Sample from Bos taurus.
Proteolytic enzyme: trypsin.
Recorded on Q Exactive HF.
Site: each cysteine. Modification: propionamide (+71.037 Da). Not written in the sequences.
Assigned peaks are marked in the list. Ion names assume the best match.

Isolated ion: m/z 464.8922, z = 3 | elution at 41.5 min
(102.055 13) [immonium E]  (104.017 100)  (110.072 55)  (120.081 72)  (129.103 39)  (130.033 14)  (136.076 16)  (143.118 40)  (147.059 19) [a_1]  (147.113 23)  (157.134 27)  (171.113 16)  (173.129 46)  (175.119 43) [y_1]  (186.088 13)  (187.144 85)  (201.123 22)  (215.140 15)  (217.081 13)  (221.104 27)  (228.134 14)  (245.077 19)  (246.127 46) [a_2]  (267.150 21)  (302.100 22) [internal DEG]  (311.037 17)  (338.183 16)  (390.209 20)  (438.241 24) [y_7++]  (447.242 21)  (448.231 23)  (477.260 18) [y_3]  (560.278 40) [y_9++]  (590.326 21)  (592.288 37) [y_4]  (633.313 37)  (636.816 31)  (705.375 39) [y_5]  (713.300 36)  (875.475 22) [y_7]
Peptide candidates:
1) CVDEGLLDCKR - 99%
PTMs: only the fixed ones
Chemical formula: C56H97N17O20S2
Precursor mass error: +0.8 ppm
Protein: Guanidino acid hydrolase, mitochondrial (AGMAT, A0A3Q1N858)
Protein positions: 217-227
Protein's organism: Bos taurus
Precursor neutral mass: 1391.655 Da